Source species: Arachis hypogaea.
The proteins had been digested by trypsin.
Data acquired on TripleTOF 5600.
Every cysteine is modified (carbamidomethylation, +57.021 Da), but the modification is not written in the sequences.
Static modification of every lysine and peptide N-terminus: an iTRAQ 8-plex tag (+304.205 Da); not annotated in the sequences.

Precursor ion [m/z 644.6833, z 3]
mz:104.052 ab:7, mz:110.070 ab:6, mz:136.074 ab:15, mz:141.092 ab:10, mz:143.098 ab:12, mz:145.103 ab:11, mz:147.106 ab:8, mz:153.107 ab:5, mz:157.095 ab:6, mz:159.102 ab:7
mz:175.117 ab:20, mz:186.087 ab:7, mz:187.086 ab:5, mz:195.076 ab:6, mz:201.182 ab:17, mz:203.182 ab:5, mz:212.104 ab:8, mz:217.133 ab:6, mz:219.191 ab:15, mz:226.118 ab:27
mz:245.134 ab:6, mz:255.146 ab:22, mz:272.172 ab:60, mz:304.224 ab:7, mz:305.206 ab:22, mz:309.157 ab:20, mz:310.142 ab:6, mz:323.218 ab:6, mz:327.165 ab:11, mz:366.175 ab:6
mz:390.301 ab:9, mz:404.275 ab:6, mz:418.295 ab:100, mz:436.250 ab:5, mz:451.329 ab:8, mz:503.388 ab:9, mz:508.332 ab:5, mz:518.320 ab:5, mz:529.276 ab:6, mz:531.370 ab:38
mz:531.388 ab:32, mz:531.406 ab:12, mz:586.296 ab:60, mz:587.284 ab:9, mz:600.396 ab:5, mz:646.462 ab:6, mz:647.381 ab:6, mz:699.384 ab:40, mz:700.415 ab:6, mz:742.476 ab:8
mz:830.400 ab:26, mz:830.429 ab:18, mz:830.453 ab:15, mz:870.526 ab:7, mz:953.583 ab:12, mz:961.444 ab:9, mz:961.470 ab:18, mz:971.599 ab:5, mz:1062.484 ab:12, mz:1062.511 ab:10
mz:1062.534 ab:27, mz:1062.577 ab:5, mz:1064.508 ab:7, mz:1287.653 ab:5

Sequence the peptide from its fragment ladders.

At charge 3+, a precursor m/z of 644.6833 gives a neutral mass of 1931.028 Da.

y series (read from the C-terminus; start 19.018, water plus a proton):
y1 175.117: +156.099 = R
y2 272.172: +97.055 = P
y4 529.276: +257.104 = possibly A + W, or E + Q
y5 586.296: +57.020 = G
y6 699.384: +113.088 = L/I
y7 830.429: +131.045 = M
y8 961.470: +131.041 = M
y9 1062.511: +101.041 = T
The last y ion falls 869.52 short of MH+, which corresponds to an unread stretch

b series, read from the N-terminus, starting from a proton (1.007):
b1 418.295: +417.288 = L/I with the terminal +304.21
b2 531.388: +113.093 = L/I
b4 742.476: +211.088 = possibly N + P
b5 870.526: +128.050 = Q

From these steps alone: LL<211.088>QTMMLG<257.104>PR. L stands for leucine or isoleucine, which have the same mass.

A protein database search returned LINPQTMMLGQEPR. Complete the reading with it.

211.088 Da is NP, whose residues add up to 211.096.
257.104 Da is QE, whose residues add up to 257.101.
Calculated mass 1931.028 Da; observed 1931.028 Da.

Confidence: secure, 99%
Peaks accounted for: 418.295 b(1), 586.296 y(5), 272.172 y(2), 699.384 y(6), 531.388 b(2), 226.118 int. PQ, 255.146 y(2)-NH3, 309.157 int. PQT-H2O, 175.117 y(1), 830.429 y(7), 961.470 y(8), 953.583 b(6)-H2O, 327.165 int. PQT, 1062.511 y(9), 587.284 y(10)-NH3 2+, 390.301 a(1), 503.388 a(2), 742.476 b(4), 212.104 int. NP, 104.052 Imm-M, 870.526 b(5), 186.087 int. GQ, 529.276 y(4), 245.134 int. ML, 971.599 b(6)